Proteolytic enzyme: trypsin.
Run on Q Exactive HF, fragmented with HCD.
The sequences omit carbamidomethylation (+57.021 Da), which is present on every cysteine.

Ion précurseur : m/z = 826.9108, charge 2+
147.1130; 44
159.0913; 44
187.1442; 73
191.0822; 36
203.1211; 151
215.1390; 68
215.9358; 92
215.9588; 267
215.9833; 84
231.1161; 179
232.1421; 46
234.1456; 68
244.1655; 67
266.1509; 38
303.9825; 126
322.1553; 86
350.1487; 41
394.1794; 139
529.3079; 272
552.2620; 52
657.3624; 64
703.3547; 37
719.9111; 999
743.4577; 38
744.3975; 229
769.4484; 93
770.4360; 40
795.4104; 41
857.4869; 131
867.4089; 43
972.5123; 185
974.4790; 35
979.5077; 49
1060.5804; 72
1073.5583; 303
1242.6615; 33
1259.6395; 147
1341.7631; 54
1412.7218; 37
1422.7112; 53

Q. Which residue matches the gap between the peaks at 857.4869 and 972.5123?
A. Taking the difference yields 115.0254, in agreement with aspartate (D), residue mass 115.0269.

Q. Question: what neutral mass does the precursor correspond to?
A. Computed: 1651.807 Da. Method: (m/z − 1.00728) × 2.

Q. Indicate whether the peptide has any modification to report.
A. No modification to report.

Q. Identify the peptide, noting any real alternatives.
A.
1. MVYWTDISQPSIGR | firm

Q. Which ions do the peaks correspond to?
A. 159.09 [imm(W)], 203.12 [a2], 231.12 [b2], 232.14 [y2], 322.16 [int. YW-CO], 350.15 [int. YW], 394.18 [b3], 529.31 [y5], 657.36 [y6], 744.40 [y7], 857.49 [y8], 972.51 [y9], 1073.56 [y10], 1259.64 [y11], 1422.71 [y12]

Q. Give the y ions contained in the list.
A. y2, y5, y6, y7, y8, y9, y10, y11 and y12.

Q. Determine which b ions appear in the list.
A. b2 and b3.

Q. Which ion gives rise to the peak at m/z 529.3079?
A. m/z 529.3079 is labelled y5, which refers to the last 5 residues (PSIGR), charge 1+.